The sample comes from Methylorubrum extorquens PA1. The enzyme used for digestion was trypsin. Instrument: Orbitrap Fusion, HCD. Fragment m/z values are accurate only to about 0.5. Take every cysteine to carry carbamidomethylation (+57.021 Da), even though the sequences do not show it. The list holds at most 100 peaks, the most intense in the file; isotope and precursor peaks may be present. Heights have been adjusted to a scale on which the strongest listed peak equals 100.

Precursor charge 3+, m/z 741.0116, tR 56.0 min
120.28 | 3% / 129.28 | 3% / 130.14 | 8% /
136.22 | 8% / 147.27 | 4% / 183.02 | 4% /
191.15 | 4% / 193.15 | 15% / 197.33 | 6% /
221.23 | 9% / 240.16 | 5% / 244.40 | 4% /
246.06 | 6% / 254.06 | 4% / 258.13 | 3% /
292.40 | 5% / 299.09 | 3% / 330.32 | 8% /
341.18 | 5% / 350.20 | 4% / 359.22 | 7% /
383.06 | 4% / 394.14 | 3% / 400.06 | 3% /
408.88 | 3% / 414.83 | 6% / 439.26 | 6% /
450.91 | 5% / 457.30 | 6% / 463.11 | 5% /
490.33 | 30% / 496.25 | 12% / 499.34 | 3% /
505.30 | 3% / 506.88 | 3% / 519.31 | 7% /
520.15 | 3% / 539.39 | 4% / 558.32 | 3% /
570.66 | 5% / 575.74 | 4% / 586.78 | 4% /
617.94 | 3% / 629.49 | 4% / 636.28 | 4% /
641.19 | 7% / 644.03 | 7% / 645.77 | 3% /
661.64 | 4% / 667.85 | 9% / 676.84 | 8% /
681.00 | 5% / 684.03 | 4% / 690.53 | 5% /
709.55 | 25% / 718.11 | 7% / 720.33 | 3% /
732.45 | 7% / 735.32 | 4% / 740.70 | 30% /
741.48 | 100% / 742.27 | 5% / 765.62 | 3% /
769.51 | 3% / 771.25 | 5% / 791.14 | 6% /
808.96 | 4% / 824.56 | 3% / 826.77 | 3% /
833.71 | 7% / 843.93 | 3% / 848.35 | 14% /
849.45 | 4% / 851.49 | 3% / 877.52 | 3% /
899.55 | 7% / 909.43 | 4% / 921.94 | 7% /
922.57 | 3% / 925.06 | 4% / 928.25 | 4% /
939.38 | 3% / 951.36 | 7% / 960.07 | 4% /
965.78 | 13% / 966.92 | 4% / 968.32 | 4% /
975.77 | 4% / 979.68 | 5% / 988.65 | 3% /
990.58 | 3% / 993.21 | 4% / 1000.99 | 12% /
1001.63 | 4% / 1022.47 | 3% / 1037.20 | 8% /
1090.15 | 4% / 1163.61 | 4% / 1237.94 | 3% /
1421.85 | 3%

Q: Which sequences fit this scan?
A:
  GYASFDYHVSDYREGDLVK | 99%

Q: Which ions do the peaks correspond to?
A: 136.22 is immonium Y; 147.27 is y1; 193.15 is a2; 221.23 is b2; 246.06 is y2; 359.22 is y3; 457.30 is y4-NH3; 490.33 is y8++; 709.55 is y12++; 735.32 is p-H2O+++; 791.14 is y13++; 848.35 is y14++; 921.94 is y15++; 965.78 is y16++; 988.65 is b17++; 1000.99 is y17++

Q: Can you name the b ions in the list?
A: b2 and b17.